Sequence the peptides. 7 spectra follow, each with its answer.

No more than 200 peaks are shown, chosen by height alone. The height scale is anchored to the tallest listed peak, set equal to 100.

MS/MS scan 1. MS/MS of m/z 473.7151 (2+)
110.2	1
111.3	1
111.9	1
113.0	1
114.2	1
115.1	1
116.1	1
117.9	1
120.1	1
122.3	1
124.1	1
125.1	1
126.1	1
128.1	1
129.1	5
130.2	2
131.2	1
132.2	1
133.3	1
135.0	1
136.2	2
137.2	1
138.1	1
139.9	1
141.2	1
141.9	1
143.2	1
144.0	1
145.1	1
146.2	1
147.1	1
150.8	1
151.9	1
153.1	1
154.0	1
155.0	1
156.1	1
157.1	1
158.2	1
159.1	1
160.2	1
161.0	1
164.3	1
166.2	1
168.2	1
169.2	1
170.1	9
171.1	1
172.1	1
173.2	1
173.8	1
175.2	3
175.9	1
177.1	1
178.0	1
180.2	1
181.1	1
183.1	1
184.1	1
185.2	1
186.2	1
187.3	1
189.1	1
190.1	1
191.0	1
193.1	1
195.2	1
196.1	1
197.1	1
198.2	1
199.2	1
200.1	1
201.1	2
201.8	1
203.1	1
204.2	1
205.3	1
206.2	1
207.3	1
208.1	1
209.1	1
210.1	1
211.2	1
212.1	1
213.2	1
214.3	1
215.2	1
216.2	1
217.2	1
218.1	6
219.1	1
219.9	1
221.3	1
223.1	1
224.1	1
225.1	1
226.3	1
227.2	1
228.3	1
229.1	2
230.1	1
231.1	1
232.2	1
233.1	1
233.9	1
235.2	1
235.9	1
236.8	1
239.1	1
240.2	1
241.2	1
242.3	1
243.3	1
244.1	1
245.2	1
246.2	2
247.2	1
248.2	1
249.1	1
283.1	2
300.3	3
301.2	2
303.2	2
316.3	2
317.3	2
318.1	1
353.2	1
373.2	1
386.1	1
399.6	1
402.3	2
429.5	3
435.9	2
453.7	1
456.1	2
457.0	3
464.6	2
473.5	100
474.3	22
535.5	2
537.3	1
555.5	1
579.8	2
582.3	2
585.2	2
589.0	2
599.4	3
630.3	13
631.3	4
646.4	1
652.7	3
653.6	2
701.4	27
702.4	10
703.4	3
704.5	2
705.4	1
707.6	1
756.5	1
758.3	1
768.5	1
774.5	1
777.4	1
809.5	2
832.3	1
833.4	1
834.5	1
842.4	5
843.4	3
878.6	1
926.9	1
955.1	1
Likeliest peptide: NMAC[+125.0477]VQR, highly likely, 90%
Fragment assignments: 175.2 (y1), 303.2 (y2), 402.3 (y3), 630.3 (y4), 701.4 (y5), 832.3 (y6), 246.2 (b2), 317.3 (b3), 229.1 (b2-NH3), 300.3 (b3-NH3), 218.1 (a2), 631.3 (y4 isotope), 702.4 (y5 isotope), 833.4 (y6 isotope)

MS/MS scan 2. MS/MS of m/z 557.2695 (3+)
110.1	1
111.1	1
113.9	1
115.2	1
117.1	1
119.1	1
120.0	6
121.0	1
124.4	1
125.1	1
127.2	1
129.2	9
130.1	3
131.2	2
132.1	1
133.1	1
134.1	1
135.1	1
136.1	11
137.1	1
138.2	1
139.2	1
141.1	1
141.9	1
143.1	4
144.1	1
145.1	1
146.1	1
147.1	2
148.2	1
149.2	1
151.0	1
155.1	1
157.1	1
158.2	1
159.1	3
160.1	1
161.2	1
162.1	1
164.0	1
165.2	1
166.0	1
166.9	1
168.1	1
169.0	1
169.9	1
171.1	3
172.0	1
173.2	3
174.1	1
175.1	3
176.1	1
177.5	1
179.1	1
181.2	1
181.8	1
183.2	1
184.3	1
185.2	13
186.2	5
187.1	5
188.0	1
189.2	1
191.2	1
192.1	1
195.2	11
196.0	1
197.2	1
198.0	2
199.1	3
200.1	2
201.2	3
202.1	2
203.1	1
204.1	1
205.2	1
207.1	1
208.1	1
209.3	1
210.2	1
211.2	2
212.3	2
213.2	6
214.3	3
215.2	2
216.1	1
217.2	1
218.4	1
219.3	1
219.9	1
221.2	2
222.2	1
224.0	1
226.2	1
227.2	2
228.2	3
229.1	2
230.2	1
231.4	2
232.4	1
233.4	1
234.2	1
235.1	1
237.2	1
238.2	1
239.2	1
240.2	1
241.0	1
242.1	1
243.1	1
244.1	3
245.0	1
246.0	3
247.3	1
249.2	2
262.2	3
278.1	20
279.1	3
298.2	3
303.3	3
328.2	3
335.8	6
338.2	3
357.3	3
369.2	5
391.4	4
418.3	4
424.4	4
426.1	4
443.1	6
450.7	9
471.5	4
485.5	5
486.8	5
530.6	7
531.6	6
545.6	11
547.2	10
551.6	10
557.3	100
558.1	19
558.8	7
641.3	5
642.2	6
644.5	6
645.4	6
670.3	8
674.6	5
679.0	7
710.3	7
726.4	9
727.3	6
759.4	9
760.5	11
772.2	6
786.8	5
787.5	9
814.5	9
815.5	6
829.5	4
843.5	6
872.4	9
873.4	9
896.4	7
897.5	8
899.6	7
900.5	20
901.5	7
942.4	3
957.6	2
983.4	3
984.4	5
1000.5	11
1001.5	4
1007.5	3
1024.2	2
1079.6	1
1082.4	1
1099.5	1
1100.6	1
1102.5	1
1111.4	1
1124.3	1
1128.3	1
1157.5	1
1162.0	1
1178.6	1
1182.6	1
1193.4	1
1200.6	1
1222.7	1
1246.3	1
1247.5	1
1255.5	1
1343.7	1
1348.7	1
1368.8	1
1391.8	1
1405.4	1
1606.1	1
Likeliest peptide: KGTHFVQLC[+125.0477]C[+125.0477]QR, highly likely, 90%
Fragment assignments: 175.1 (y1), 303.3 (y2), 759.4 (y4), 872.4 (y5), 1000.5 (y6), 1099.5 (y7), 424.4 (b4), 670.3 (b6), 335.8 (b6++), 551.6 (p-H2O+++), 120.0 (immonium F), 1001.5 (y6 isotope), 1100.6 (y7 isotope)

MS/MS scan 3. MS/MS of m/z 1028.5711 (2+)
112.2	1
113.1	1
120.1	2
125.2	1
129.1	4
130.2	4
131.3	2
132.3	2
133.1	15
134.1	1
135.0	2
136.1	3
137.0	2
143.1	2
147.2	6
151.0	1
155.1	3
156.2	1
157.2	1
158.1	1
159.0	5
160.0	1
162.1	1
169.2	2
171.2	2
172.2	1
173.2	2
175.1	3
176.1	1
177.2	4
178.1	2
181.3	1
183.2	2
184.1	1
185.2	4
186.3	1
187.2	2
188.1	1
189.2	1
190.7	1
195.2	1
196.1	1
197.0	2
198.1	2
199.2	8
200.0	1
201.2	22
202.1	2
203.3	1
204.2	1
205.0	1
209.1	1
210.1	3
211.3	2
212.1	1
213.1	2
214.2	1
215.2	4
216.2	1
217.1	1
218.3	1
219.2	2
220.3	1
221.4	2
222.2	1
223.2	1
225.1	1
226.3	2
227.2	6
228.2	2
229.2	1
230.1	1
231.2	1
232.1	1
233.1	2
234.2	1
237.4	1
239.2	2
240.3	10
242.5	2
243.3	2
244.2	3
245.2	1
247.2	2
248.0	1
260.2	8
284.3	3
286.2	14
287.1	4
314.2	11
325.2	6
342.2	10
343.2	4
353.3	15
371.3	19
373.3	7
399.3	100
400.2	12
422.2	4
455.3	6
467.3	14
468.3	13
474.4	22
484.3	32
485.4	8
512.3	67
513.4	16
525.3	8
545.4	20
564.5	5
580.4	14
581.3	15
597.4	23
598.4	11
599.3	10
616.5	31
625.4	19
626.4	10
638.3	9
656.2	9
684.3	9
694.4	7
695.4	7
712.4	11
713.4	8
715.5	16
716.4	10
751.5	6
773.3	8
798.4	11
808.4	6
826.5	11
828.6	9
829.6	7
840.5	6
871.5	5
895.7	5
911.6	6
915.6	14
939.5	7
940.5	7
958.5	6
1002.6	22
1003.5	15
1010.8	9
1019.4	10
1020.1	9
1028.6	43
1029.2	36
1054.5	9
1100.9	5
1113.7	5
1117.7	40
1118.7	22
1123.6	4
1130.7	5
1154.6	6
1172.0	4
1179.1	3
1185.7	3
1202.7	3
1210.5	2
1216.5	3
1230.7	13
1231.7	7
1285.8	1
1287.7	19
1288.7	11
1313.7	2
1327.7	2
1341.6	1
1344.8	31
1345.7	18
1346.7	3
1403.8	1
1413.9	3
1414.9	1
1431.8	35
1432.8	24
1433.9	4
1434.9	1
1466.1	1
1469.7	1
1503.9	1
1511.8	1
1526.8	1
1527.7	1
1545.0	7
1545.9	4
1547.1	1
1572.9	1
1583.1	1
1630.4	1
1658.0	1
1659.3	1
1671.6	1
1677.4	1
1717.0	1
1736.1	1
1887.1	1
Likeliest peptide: IGC[+125.0477]LLSGGLDSSLVAATLLK, highly likely, 90%
Fragment assignments: 147.2 (y1), 260.2 (y2), 373.3 (y3), 474.4 (y4), 545.4 (y5), 616.5 (y6), 715.5 (y7), 828.6 (y8), 915.6 (y9), 1002.6 (y10), 1117.7 (y11), 1230.7 (y12), 1287.7 (y13), 1344.8 (y14), 1431.8 (y15), 1545.0 (y16), 171.2 (b2), 399.3 (b3), 512.3 (b4), 625.4 (b5), 712.4 (b6), 826.5 (b8), 939.5 (b9), 1054.5 (b10), 129.1 (y1-H2O), 1413.9 (y15-H2O), 694.4 (b6-H2O), 751.5 (b7-H2O), 808.4 (b8-H2O), 1123.6 (b11-H2O), 371.3 (a3), 484.3 (a4), 597.4 (a5), 684.3 (a6), 798.4 (a8), 911.6 (a9), 1113.7 (a11), 1019.4 (p-H2O++), 400.2 (b3 isotope), 513.4 (b4 isotope), 626.4 (b5 isotope), 1003.5 (y10 isotope), 1118.7 (y11 isotope), 1231.7 (y12 isotope), 1288.7 (y13 isotope), 1345.7 (y14 isotope), 1414.9 (y15-H2O isotope), 1432.8 (y15 isotope), 1545.9 (y16 isotope)

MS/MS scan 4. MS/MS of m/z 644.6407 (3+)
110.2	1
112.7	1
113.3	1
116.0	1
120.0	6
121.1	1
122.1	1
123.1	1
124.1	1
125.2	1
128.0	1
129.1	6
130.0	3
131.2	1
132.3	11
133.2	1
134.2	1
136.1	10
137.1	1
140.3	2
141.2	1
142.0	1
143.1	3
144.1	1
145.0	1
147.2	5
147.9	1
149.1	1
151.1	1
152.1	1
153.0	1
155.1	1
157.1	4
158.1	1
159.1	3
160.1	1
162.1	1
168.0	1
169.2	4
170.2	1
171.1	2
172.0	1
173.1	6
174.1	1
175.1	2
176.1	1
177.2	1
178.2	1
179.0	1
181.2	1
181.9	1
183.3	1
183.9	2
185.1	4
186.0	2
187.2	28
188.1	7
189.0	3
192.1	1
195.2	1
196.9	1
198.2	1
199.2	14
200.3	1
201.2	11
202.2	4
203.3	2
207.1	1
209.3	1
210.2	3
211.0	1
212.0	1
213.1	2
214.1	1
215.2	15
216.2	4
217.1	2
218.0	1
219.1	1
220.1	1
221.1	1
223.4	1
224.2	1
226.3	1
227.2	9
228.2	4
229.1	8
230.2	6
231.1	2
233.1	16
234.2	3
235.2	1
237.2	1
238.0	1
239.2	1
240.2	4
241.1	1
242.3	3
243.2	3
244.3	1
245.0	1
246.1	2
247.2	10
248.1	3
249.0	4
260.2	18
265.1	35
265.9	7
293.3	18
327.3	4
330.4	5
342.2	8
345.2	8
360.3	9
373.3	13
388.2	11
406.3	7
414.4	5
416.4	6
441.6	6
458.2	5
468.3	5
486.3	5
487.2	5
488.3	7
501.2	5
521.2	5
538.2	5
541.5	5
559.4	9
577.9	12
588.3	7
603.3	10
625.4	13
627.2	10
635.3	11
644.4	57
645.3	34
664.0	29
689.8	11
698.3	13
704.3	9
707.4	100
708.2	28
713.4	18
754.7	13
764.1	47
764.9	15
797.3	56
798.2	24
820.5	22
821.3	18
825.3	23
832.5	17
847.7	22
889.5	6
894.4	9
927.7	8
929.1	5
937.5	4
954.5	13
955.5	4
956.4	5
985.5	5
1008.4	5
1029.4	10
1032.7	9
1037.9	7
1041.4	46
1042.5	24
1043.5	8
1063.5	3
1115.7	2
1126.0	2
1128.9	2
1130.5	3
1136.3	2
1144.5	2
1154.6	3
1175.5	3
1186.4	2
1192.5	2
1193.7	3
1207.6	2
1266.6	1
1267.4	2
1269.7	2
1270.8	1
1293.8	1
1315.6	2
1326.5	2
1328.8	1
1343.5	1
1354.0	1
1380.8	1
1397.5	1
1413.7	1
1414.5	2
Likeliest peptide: EYLLSGDISEAEHC[+125.0477]LK, highly likely, 90%
Fragment assignments: 260.2 (y2), 488.3 (y3), 625.4 (y4), 825.3 (y6), 954.5 (y7), 1041.4 (y8), 521.2 (y8++), 1154.6 (y9), 577.9 (y9++), 1326.5 (y11), 664.0 (y11++), 707.4 (y12++), 764.1 (y13++), 820.5 (y14++), 293.3 (b2), 406.3 (b3), 129.1 (y1-H2O), 698.3 (y12-H2O++), 388.2 (b3-H2O), 501.2 (b4-H2O), 588.3 (b5-H2O), 265.1 (a2), 635.3 (y10++ or a6), 136.1 (immonium Y), 955.5 (y7 isotope), 1042.5 (y8 isotope)

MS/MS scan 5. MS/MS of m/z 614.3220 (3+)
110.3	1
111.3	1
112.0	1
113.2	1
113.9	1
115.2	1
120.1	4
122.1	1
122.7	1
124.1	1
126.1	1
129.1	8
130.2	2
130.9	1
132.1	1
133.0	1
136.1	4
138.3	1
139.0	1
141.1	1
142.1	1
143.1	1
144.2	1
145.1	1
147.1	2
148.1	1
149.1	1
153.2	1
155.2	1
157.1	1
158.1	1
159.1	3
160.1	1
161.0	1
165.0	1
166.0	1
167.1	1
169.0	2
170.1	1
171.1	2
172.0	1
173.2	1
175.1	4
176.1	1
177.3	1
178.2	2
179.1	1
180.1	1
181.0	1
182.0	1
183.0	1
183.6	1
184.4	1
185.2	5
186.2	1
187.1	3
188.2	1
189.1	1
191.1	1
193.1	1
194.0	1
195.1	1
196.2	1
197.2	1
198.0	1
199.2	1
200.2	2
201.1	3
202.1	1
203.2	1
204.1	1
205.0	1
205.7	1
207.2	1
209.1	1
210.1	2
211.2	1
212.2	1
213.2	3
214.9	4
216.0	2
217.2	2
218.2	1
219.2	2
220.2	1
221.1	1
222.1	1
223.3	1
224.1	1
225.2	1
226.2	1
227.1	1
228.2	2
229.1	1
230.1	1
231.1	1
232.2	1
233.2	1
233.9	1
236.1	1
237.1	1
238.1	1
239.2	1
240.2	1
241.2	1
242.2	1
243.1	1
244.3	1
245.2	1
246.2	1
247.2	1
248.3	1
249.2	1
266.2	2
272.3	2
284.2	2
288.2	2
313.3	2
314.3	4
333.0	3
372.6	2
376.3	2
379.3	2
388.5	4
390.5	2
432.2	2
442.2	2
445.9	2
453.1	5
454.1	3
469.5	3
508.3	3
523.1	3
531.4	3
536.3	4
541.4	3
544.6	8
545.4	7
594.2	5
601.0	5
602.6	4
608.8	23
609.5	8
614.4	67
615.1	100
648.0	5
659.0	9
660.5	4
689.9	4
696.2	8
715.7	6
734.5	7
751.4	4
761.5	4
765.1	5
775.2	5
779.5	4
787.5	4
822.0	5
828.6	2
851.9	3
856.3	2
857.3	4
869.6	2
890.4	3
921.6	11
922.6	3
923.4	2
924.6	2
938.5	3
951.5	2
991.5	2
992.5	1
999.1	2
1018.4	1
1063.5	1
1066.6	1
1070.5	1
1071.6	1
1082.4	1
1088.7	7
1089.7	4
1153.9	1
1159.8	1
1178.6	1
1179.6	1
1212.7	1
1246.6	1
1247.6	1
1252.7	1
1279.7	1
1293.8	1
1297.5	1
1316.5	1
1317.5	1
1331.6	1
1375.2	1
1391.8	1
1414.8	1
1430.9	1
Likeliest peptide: KAIVIC[+125.0477]PTDEDLKDR, highly likely, 90%
Fragment assignments: 175.1 (y1), 531.4 (y4), 266.2 (y4++), 388.5 (y6++), 890.4 (y7), 445.9 (y7++), 991.5 (y8), 1088.7 (y9), 544.6 (y9++), 1316.5 (y10), 659.0 (y10++), 715.7 (y11++), 765.1 (y12++), 857.3 (y14++), 200.2 (b2), 313.3 (b3), 951.5 (b8), 1066.6 (b9), 508.3 (b5-NH3), 992.5 (y8 isotope), 1089.7 (y9 isotope), 1317.5 (y10 isotope)

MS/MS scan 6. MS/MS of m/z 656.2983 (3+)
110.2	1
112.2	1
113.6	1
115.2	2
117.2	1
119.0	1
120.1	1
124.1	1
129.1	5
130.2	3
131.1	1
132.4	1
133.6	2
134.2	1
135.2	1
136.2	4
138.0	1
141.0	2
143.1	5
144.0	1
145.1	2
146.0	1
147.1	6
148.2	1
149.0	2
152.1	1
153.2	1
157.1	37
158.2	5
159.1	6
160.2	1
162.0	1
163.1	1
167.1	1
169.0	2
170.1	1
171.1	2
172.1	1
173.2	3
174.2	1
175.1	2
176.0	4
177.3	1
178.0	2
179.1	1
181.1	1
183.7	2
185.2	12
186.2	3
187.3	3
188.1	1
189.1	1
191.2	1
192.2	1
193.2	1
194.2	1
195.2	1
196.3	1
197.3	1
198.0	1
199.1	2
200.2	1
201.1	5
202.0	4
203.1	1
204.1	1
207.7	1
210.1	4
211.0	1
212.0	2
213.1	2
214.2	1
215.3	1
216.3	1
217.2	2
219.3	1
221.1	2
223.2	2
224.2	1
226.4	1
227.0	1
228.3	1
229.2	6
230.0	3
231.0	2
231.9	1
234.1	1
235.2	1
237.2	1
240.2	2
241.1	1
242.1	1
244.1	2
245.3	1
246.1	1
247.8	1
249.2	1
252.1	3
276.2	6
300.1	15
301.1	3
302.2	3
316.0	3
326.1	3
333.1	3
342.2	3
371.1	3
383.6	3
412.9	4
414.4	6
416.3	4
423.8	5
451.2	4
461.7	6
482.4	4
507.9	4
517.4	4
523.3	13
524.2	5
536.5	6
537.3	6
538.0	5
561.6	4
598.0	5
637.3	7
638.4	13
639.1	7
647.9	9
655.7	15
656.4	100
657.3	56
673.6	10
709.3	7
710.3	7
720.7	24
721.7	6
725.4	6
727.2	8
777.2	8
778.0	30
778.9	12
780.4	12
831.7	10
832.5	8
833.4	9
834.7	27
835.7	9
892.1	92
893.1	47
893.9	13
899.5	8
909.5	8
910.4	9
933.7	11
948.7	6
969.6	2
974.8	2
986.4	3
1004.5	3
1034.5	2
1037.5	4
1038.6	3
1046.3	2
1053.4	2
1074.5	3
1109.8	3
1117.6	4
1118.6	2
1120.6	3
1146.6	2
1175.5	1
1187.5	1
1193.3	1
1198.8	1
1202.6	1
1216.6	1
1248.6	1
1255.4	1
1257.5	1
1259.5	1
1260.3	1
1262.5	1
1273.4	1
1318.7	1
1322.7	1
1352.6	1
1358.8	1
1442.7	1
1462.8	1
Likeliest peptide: ALDLDSSC[+125.0477]KEAADGYQR, highly likely, 90%
Fragment assignments: 175.1 (y1), 523.3 (y4), 638.4 (y5), 780.4 (y7), 909.5 (y8), 1037.5 (y9), 720.7 (y12++), 778.0 (y13++), 834.7 (y14++), 892.1 (y15++), 185.2 (b2), 300.1 (b3), 157.1 (a2 or y1-H2O), 136.2 (immonium Y), 524.2 (y4 isotope), 1038.6 (y9 isotope)

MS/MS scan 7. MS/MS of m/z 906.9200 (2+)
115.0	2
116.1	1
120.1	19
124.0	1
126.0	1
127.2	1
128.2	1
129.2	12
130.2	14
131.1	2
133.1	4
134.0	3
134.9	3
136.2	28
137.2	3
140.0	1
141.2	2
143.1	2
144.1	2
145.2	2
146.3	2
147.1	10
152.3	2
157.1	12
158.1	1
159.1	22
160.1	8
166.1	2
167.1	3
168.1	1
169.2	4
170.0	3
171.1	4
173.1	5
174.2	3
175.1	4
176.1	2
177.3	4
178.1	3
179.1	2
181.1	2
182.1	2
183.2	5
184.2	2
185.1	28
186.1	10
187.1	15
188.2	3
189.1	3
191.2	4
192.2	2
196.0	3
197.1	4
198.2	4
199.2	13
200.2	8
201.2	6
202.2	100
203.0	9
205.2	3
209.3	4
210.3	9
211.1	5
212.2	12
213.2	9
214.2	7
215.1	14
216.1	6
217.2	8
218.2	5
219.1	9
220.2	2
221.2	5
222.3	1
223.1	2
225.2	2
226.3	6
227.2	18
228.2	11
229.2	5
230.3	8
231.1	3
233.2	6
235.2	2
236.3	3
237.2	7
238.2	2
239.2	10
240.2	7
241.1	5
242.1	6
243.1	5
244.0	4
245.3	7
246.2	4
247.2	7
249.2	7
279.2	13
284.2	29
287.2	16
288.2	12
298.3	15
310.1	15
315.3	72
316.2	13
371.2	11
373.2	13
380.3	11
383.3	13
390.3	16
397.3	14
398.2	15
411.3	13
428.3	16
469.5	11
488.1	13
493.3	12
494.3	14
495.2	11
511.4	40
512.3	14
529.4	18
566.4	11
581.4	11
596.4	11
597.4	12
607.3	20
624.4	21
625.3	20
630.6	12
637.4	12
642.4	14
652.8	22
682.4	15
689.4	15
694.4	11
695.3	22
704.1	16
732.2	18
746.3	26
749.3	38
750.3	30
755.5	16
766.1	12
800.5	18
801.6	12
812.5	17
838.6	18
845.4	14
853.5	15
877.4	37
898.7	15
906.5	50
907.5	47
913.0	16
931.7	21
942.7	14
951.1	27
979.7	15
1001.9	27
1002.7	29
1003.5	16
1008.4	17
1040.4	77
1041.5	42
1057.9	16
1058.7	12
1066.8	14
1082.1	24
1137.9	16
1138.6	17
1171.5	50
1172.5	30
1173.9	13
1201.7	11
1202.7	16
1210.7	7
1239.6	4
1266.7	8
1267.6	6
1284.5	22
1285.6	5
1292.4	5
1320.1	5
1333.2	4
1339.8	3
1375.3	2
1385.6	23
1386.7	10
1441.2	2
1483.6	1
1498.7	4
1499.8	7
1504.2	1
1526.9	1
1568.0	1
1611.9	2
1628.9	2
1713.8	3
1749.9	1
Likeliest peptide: SNILTLMYQC[+125.0477]MQDK, highly likely, 90%
Fragment assignments: 147.1 (y1), 390.3 (y3), 749.3 (y5), 877.4 (y6), 1040.4 (y7), 1171.5 (y8), 1284.5 (y9), 1385.6 (y10), 1498.7 (y11), 202.2 (b2), 315.3 (b3), 428.3 (b4), 529.4 (b5), 642.4 (b6), 129.2 (y1-H2O), 373.2 (y3-NH3), 185.1 (b2-NH3), 298.3 (b3-NH3), 411.3 (b4-NH3), 511.4 (b5-H2O), 624.4 (b6-H2O), 755.5 (b7-H2O), 287.2 (a3), 136.2 (immonium Y), 1041.5 (y7 isotope), 1172.5 (y8 isotope), 1285.6 (y9 isotope), 1386.7 (y10 isotope)

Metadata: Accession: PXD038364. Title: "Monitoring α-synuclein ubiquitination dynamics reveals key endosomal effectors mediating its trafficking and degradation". The sample material stems from Homo sapiens. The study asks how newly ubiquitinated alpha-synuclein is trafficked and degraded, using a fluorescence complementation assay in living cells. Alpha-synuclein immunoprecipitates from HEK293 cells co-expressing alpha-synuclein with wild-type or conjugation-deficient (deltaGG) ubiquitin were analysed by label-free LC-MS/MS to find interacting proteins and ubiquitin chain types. The proteins had been digested by trypsin. MS2 resolution: low (0.5 m/z tolerance).